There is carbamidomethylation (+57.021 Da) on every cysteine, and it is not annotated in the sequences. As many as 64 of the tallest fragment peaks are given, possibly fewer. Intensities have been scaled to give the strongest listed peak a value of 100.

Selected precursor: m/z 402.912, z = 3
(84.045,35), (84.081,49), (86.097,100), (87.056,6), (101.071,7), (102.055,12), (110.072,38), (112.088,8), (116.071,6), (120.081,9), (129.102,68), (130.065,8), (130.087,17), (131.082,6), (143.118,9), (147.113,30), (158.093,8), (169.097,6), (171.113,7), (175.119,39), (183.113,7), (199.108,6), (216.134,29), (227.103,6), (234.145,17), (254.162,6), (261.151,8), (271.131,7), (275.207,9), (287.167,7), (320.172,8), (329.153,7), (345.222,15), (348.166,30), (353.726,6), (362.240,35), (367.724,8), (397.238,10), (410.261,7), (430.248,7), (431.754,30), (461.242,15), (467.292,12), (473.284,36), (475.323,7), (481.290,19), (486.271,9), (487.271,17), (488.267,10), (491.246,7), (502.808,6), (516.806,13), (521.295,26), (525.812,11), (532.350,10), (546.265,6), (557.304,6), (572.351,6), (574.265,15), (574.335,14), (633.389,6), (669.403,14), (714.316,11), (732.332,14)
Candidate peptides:
1. RRPQPVQVAR, 98%
Modified residues: none
Calculated monoisotopic mass: 1205.7105 Da
Bond coverage: 8 of 9
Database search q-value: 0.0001
From protein: Rhoptry kinase family protein ROP11 (Incomplete catalytic triad) (TGGT1_227810, S7W5X8)
Protein positions: 108-117
Protein's organism: Toxoplasma gondii
Neutral mass: 1205.714 Da
Order not shown by the fragments: R2-P3
Fragment ions: 84.045 is imm(Q-NH3), 101.071 is imm(Q), 112.088 is imm(R-NH3), 158.093 is y1-NH3+, 175.119 is y1+, 261.151 is b4-NH3++, 345.222 is y3+, 367.724 is b6++, 397.238 is parent-NH3+++, 410.261 is b3+, 431.754 is b7++, 473.284 is y4+, 481.290 is b8++, 516.806 is b9++, 521.295 is b4-NH3+, 525.812 is y9++, 572.351 is y5+, 669.403 is y6+

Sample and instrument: Organism: Toxoplasma gondii GT1. Digestion enzyme: trypsin. The instrument used was Q Exactive Plus.